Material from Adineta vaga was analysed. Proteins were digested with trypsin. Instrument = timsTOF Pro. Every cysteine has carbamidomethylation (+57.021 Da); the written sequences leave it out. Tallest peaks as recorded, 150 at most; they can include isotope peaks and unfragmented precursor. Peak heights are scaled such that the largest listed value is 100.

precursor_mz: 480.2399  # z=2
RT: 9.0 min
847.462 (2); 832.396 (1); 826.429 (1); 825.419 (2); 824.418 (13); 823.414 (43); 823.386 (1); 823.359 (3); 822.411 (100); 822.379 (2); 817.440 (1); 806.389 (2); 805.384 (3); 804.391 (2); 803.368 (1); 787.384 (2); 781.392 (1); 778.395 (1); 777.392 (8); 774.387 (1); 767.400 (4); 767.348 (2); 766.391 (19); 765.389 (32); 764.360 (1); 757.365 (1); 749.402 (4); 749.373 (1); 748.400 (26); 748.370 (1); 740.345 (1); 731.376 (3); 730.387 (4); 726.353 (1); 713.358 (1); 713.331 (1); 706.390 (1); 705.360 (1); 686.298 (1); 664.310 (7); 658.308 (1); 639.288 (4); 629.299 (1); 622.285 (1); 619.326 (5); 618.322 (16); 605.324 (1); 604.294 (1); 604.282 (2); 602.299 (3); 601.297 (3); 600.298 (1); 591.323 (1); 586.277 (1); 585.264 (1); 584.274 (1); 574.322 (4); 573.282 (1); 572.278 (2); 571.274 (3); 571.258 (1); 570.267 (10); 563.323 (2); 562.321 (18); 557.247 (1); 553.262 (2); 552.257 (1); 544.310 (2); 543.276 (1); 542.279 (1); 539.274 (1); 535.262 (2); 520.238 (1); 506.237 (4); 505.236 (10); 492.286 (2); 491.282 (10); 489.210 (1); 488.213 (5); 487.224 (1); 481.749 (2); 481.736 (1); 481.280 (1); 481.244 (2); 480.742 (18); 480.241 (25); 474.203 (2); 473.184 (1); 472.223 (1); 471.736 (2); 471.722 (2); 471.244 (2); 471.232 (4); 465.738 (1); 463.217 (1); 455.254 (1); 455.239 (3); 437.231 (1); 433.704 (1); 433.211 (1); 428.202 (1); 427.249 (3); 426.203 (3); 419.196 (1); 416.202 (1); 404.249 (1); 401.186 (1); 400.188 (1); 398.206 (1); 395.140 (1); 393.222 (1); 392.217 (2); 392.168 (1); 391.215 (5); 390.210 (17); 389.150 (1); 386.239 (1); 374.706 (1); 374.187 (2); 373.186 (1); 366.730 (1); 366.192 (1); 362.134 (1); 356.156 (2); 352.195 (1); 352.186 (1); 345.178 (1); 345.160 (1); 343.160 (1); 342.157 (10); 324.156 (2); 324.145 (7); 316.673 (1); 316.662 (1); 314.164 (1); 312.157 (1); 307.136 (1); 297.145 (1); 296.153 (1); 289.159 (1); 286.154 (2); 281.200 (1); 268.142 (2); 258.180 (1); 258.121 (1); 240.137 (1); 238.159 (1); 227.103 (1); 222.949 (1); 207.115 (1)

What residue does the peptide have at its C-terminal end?
R, that is, arginine.

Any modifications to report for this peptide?
None.

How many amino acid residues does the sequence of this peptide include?
Peptide length = 8 residues.

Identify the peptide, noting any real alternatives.
HGFIDSQR 99%

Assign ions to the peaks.
390.210 -> y3 +SQR, 505.236 -> y4 +D, 618.322 -> y5 +I, 765.389 -> y6 +F, 822.411 -> y7 +G, 342.157 -> b3 +HGF, 455.239 -> b4 +I, 570.267 -> b5 +D, 286.154 -> y2-NH3, 373.186 -> y3-NH3, 487.224 -> y4-H2O, 488.213 -> y4-NH3, 601.297 -> y5-NH3, 748.370 -> y6-NH3, 805.384 -> y7-NH3, 324.145 -> b3-H2O, 437.231 -> b4-H2O, 552.257 -> b5-H2O, 639.288 -> b6-H2O, 767.348 -> b7-H2O, 314.164 -> a3, 471.232 -> precursor-H2O^2, 471.722 -> precursor-NH3^2, 480.241 -> precursor^2, 433.211 -> int. GFID, 463.217 -> int. FIDS, 343.160 -> b3 M+1, 391.215 -> y3 M+1, 392.217 -> y3 M+2, 393.222 -> y3 M+3, 471.736 -> precursor-H2O^2 M+1, 472.223 -> precursor-NH3^2 M+1, 480.742 -> precursor^2 M+1, 481.244 -> precursor^2 M+2, 481.749 -> precursor^2 M+3, 506.237 -> y4 M+1, 571.274 -> b5 M+1, 572.278 -> b5 M+2, 573.282 -> b5 M+3, 619.326 -> y5 M+1, 749.373 -> y6-NH3 M+1, 766.391 -> y6 M+1, 767.400 -> y6 M+2, 806.389 -> y7-NH3 M+1, 823.414 -> y7 M+1, 824.418 -> y7 M+2, 825.419 -> y7 M+3

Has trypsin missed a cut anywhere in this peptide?
It has none.

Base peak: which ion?
Identity of m/z 822.411: y7 - the last 7 residues (GFIDSQR), charge 1+.

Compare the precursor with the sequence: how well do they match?
+3.3 ppm, based on a calculated m/z of 480.2383.